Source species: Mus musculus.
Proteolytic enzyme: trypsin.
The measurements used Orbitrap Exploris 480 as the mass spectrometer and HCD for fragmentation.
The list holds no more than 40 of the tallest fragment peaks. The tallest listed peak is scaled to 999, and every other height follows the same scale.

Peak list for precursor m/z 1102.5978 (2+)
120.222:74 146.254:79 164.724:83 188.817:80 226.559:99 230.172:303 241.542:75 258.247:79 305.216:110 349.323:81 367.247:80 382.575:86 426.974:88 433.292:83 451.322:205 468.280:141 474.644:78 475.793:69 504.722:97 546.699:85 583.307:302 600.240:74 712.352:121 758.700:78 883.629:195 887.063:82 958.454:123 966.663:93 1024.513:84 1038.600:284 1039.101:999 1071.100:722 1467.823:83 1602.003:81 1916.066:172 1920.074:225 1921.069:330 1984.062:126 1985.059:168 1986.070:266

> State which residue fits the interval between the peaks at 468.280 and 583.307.
Taking the difference yields 115.027, in agreement with aspartate (D), residue mass 115.027.

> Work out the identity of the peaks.
| m/z | ion |
|---|---|
| 305.22 | intact tag |
| 451.32 | y1 |
| 468.28 | b1 |
| 583.31 | b2 |
| 712.35 | b3 |
| 883.63 | y2 |
| 958.45 | b5 |
| 966.66 | y3-CH4SO |

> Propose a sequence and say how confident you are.
(tmtpro)-YDEM(ox)VESM(ox)K(tmtpro)K(tmtpro) (99%)

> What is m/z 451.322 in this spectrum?
The identity of the m/z 451.322 peak is y1: the last residue (K), charge 1+.

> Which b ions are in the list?
b1, b2, b3 and b5.